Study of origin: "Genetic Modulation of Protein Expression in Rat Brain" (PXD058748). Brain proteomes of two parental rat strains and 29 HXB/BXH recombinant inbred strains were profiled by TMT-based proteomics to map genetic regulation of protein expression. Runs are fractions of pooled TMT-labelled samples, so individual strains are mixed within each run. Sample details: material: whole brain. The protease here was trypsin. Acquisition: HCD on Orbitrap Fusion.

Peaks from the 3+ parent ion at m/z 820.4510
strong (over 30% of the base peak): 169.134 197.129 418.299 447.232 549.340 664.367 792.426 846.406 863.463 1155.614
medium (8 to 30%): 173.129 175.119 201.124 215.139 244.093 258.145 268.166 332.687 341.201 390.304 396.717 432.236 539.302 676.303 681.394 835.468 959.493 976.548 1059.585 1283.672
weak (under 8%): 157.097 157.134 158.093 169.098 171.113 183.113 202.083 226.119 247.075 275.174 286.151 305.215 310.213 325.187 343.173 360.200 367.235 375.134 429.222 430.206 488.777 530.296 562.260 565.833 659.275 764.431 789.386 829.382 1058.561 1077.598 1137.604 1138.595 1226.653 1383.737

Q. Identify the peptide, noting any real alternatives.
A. {"[TMTpro]-IMDQAITVGAPVIGLNDSGGAR": "99%"}

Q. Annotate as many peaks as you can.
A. y1 at 175.119, y4 at 360.200, y5 at 447.232, y6 at 562.260, y7 at 676.303, y8 at 789.386, y9 at 846.406, y10 at 959.493, y11 at 1058.561, y12 at 1155.614, y13 at 1226.653, y14 at 1283.672, b1 at 418.299, b2 at 549.340, b3 at 664.367, b4 at 792.426, b5 at 863.463, b6 at 976.548, b7 at 1077.598, y1-NH3 at 158.093, y3-NH3 at 286.151, y4-NH3 at 343.173, y5-H2O at 429.222, y5-NH3 at 430.206, y7-NH3 at 659.275, y9-NH3 at 829.382, y12-H2O at 1137.604, y12-NH3 at 1138.595, b7-H2O at 1059.585, a1 at 390.304, a4 at 764.431, a5 at 835.468, int VG at 157.097, int AP at 169.098, int PV-CO at 169.134, int IG at 171.113, int TV-CO at 173.129, int TV-H2O at 183.113, int PV at 197.129, int TV at 201.124, int SGG at 202.083, int IT at 215.139, int GAP at 226.119, int DQ at 244.093, int MD at 247.075, int TVG at 258.145, int APV at 268.166, int PVI at 310.213, int VGAP at 325.187, int PVIG at 367.235, int MDQ at 375.134, tag ion at 305.215

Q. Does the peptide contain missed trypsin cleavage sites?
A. Missed cleavages: none.

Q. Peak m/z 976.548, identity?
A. At m/z 976.548 the ion is b6, which denotes the first 6 residues (IMDQAI), charge 1+.

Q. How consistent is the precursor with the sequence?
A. The calculated value is m/z 820.4464, and the resulting error is +5.6 ppm.

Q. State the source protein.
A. Propionyl-CoA carboxylase beta chain, mitochondrial (Pccb, P07633), residues 146 to 167.